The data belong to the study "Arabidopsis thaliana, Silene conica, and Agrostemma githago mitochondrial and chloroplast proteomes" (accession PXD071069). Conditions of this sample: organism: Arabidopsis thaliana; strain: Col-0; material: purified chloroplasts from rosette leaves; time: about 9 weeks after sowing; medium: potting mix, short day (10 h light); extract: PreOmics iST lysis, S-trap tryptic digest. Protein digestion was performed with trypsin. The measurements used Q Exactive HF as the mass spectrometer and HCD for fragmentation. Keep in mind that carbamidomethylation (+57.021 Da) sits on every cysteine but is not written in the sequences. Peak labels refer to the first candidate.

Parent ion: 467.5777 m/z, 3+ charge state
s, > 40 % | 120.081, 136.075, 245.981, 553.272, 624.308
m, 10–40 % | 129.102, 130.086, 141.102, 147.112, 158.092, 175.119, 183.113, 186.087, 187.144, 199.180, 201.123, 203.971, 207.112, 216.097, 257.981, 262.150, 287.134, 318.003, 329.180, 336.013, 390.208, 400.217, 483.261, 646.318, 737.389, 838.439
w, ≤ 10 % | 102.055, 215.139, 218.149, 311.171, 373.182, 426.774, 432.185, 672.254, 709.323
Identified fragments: 175.119: y(1), 262.150: y(2), 390.208: y(3), 553.272: y(4), 624.308: y(5), 737.389: y(6), 838.439: y(7), 215.139: b(2), 329.180: b(3), 400.217: b(4), 158.092: y(1)-NH3, 373.182: y(3)-NH3, 311.171: b(3)-H2O, 646.318: b(6)-H2O, 187.144: a(2), 186.087: internal NA, 216.097: internal TN, 287.134: internal TNA, 136.075: immonium Y
Top candidate: ITNAYTLAYQSR
Confidence: 0.99
Competing matches: none found
Modifications: none
Calculated mass: 1399.7096 Da
Precursor mass error: +1.2 ppm
Matched intensity: 59%
Cleavages seen: 10 of 11
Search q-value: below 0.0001
Neutral mass: 1399.711 Da